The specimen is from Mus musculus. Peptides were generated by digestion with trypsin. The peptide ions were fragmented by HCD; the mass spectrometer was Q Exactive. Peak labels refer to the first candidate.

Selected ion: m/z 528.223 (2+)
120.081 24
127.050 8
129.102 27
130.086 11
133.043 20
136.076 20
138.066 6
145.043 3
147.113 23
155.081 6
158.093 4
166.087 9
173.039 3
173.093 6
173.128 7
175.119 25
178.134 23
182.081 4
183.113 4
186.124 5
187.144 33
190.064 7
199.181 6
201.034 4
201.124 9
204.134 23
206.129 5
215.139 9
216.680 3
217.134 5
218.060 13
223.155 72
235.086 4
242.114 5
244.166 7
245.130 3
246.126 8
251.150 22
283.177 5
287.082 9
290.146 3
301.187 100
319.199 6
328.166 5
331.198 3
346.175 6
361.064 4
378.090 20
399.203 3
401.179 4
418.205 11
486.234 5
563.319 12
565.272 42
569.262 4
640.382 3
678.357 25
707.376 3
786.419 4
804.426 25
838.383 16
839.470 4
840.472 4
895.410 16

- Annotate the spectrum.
  imm. F (120.081), a1 (133.043), y1-NH3 (158.093), y1 (175.119), a2 (190.064), b2 (218.060), y2 (290.146), b3 (378.090), y3-NH3 (401.179), y3 (418.205), y4 (565.272), y5 (678.357), y6 (838.383), y7 (895.410)

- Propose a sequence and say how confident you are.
  C[Carbamidomethyl]GC[Carbamidomethyl]IFQDR
Reliability: confident

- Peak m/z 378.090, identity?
  The peak at m/z 378.090 is the ion b3, which here means the first 3 residues (CGC), charge 1+.

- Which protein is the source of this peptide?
  Mucin-2 (Fcgbpl1, E9PVG8), residues 383 to 390.